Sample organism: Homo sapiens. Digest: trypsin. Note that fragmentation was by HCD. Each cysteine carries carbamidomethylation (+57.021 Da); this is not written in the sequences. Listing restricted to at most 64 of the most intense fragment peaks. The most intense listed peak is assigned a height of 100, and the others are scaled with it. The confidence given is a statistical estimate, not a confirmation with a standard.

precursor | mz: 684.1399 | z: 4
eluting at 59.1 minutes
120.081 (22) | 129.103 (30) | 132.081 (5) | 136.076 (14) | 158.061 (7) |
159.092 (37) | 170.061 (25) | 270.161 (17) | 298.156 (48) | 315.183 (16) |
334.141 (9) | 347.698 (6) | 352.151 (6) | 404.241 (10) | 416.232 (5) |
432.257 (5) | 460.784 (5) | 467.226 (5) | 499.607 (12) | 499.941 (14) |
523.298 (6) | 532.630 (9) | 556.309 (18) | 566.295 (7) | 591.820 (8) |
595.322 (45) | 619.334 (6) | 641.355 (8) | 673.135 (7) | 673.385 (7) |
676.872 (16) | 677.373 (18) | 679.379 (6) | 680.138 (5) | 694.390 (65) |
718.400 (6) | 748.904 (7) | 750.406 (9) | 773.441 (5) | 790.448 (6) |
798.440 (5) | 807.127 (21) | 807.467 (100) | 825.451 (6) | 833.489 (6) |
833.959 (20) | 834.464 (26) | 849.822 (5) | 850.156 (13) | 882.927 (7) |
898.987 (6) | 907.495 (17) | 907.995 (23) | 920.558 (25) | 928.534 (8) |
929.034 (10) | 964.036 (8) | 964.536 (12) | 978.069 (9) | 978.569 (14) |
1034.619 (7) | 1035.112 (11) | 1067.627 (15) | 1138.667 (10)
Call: WKTSYLVLRPHDVAFLLVYREK, high, 99%
Modified residues: none
Calculated monoisotopic mass: 2732.5166 Da
Share of listed intensity explained: 81%
Cleavages seen: 14 of 21
Protein match: Disintegrin and metalloproteinase domain-containing protein 2 (ADAM2, Q99965)
Residues: 253-274
Protein's organism: Homo sapiens
Assigned peaks: 120.081 (F immonium) | 129.103 (y(1)-H2O+) | 136.076 (Y immonium) | 159.092 (W immonium) | 298.156 (b(2)-NH3+) | 315.183 (b(2)+) | 334.141 (int(TSY-H2O)) | 347.698 (y(5)++) | 352.151 (int(TSY)) | 404.241 (y(6)++) | 416.232 (b(3)+) | 432.257 (y(3)+) | 460.784 (y(7)++) | 499.607 (b(12)+++) | 499.941 (b(12)+++ isotope) | 532.630 (b(13)+++) | 556.309 (b(14)+++) | 595.322 (y(4)+) | 694.390 (y(5)+) | 748.904 (b(12)++) | 773.441 (y(19)+++) | 790.448 (y(6)-NH3+) | 798.440 (b(13)++) | 807.127 (y(20)+++) | 807.467 (y(6)+) | 825.451 (b(14)-NH3++) | 833.959 (b(14)++) | 834.464 (b(14)++ isotope) | 849.822 (y(21)+++) | 850.156 (y(21)+++ isotope) | 898.987 (b(15)-NH3++) | 907.495 (b(15)++) | 907.995 (b(15)++ isotope) | 920.558 (y(7)+) | 928.534 (y(15)++) | 929.034 (y(15)++ isotope) | 964.036 (b(16)++) | 964.536 (b(16)++ isotope) | 978.069 (y(16)++) | 978.569 (y(16)++ isotope) | 1034.619 (y(17)++) | 1035.112 (y(17)++ isotope) | 1067.627 (y(8)+) | 1138.667 (y(9)+)